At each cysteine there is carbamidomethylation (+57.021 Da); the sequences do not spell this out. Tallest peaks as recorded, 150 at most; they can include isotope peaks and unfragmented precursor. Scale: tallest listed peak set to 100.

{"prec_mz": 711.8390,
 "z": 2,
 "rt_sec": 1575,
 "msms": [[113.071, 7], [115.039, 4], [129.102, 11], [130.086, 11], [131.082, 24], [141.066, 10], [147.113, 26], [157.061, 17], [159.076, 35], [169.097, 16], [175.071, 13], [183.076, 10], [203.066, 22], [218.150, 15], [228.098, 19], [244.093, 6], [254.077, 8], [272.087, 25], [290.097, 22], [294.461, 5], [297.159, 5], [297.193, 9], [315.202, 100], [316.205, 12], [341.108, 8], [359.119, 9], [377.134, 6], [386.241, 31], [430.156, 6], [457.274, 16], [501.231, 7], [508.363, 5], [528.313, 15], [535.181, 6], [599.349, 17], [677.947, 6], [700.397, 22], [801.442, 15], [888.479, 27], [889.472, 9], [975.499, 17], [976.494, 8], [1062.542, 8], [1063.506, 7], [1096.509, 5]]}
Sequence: ASSDSSSTTAAAAPAK [99%]
Modified residues: none; Formula: C56H95N17O26; Calculated mass: 1421.6634 Da; Backbone bonds with an ion: 12 of 15; Order not shown by the fragments: A1-S2, S3-D4
Identified fragments: 147.113 (y1) | 218.150 (y2) | 315.202 (y3) | 386.241 (y4) | 457.274 (y5) | 528.313 (y6) | 599.349 (y7) | 700.397 (y8) | 801.442 (y9) | 888.479 (y10) | 1062.542 (y12) | 159.076 (b2) | 129.102 (y1-H2O) | 130.086 (y1-NH3) | 297.193 (y3-H2O) | 141.066 (b2-H2O) | 228.098 (b3-H2O) | 430.156 (b5-H2O) | 131.082 (a2) | 157.061 (int SS-H2O) | 169.097 (int AP) | 175.071 (int SS) | 203.066 (int SD) | 272.087 (int SSD-H2O) | 290.097 (int SSD) | 316.205 (y3 isotope)

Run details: Sample: Arabidopsis thaliana. Proteolysis: trypsin. Spectra from Q Exactive Plus, fragmentation method HCD.